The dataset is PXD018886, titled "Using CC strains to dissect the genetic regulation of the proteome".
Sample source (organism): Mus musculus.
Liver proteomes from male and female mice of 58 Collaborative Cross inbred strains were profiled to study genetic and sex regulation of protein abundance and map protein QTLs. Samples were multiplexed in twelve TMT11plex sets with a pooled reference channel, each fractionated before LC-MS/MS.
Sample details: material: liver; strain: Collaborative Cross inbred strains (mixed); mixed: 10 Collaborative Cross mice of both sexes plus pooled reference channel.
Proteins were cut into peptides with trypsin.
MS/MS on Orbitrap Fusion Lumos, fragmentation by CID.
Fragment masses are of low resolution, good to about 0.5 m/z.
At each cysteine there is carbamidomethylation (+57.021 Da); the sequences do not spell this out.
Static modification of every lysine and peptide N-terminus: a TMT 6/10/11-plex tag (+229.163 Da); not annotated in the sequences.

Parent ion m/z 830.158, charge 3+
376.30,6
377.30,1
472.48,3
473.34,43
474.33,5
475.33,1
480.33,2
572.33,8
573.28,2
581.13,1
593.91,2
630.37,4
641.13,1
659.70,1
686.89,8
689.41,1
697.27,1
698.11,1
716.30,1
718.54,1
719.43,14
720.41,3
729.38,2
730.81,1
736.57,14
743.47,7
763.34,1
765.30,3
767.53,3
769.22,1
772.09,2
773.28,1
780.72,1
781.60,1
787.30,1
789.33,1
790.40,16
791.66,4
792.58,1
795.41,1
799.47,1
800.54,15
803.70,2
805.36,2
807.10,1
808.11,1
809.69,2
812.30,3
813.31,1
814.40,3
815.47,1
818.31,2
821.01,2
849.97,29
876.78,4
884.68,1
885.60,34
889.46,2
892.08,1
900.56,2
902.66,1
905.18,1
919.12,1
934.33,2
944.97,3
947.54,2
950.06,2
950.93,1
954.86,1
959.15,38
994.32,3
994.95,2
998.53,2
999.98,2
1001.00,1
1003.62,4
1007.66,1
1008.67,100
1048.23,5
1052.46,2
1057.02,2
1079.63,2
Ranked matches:
1. HIPLDEPIDLLNVAFVPK [99%]
Modified residues: only the fixed ones | Elemental formula: C112[13C]8H192N24[15N]2O30 | Monoisotopic mass: 2487.4507 Da | Intensity explained: 74% | Backbone bonds with an ion: 10 of 17 | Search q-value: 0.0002 | Precursor neutral mass: 2487.452 Da | Stretches of unproven order: H1-P7, I8-D9
Peak assignments:
y1 376.30
y1 isotope 377.30
y2 473.34
y2 isotope 474.33
y3 572.33
y3 isotope 573.28
b9++ 630.37
b10++ 686.89
y4 719.43
y11++ 729.38
b11++ 743.47
y5 790.40
b12++ 800.54
b13++ 849.97
b14++ 885.60
y6 889.46
b15++ 959.15
y7 1003.62
b16++ 1008.67
b17++ 1057.02